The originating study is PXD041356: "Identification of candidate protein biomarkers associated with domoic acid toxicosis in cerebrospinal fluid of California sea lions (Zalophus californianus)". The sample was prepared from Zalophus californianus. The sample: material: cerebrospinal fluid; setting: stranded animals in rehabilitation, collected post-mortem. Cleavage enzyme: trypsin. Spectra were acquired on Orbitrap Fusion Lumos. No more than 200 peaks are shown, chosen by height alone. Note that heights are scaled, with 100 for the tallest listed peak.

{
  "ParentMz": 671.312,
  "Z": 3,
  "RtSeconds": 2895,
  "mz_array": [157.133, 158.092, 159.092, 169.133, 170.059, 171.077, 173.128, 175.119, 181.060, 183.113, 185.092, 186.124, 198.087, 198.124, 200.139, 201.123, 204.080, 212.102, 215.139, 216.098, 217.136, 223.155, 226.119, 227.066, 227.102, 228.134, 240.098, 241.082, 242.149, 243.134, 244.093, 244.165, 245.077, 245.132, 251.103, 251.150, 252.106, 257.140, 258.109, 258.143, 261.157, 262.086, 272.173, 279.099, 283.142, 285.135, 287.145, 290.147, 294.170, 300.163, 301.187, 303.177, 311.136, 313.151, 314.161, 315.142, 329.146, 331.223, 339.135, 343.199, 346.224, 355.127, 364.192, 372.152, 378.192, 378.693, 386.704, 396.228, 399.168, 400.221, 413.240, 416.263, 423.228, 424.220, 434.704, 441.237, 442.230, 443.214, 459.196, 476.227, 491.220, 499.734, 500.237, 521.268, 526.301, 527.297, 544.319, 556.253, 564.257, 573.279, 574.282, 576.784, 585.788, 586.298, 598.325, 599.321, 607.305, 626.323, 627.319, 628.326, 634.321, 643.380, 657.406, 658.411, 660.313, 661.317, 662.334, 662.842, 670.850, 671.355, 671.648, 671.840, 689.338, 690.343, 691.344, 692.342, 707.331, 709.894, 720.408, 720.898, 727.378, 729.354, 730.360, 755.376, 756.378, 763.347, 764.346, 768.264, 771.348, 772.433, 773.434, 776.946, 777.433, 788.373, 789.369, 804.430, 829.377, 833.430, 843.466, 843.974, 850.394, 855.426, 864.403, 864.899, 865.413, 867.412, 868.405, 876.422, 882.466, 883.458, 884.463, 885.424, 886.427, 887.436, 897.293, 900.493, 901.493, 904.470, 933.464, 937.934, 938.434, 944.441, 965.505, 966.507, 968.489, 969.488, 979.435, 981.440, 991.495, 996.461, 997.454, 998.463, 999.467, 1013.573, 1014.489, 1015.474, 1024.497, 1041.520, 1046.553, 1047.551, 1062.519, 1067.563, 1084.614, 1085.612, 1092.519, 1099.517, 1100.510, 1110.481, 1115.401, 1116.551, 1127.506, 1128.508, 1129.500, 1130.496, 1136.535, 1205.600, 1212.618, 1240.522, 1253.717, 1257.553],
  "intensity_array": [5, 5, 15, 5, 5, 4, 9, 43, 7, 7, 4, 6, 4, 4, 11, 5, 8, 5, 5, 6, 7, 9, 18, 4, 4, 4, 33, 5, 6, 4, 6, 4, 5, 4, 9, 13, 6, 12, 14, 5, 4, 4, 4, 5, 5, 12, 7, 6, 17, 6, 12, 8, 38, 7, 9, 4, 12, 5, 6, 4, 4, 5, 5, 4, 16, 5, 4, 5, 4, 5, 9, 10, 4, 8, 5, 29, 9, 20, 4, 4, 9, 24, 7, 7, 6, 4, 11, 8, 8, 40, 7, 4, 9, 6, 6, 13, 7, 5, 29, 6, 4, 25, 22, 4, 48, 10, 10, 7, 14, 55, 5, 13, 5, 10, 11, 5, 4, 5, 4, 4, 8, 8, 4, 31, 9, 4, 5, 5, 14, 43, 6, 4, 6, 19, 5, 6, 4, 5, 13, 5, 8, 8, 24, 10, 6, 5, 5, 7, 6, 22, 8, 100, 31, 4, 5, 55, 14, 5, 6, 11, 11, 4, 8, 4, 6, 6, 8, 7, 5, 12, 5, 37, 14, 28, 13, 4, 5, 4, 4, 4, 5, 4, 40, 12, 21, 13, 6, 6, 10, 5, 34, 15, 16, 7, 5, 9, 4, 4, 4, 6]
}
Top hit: RHFWQQDEPQSPWDR (99%)
Modifications: none
Explained intensity: 43%
Backbone bonds with an ion: 13 of 14
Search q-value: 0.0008
Protein: Apolipoprotein A-I (APOA1, A0A6J2BWZ3)
Residues: 19-33
Organism: Zalophus californianus
Measured neutral mass: 2010.914 Da
Explained peaks: y7 (885.424) | y5 (660.313) | y1 (175.119) | y4 (573.279) | b7 (998.463) | b8 (1127.506) | y7 isotope (886.427) | b5 (755.376) | b3 (441.237) | b4 (627.319) | b7^2 (499.734) | y7^2 (443.214) | y6 (788.373) | internal-PQ (226.119) | b2 (294.170) | b5^2 (378.192) | y9 (1129.500) | imm(W) (159.092) | b8 isotope (1128.508) | b7 isotope (999.467) | y6-NH3 (771.348) | a4 (599.321) | a8 (1099.517) | internal-HF-CO (257.140) | y8-H2O (996.461) | internal-HF (285.135) | y5 isotope (661.317) | b5 isotope (756.378) | b4^2 (314.161) | b7-NH3^2 (491.220) | a3 (413.240) | y4-NH3 (556.253) | b8^2 (564.257) | a5 (727.378) | y4 isotope (574.282) | y9 isotope (1130.496) | b7-NH3 (981.440) | internal-PQS (313.151) | y4^2 (287.145) | b7^2 isotope (500.237) | y10 (1257.553) | internal-QD (244.093) | b4 isotope (628.326) | internal-QS (216.098) | y2 (290.147) | b8-NH3 (1110.481) | y7-H2O (867.412) | y7-NH3^2 (434.704) | y6 isotope (789.369) | internal-DE (245.077) | b5^2 isotope (378.693) | y1-NH3 (158.092) | internal-HF-CO isotope (258.143) | y10-NH3 (1240.522) | internal-QQD (372.152) | internal-DE-H2O (227.066) | y7 2nd isotope (887.436) | internal-PWD (399.168) | internal-EP (227.102) | y3 (476.227) | internal-PQ-CO (198.124) | b3-H2O (423.228) | internal-QS-H2O (198.087) | y3-NH3 (459.196) | internal-SP (185.092)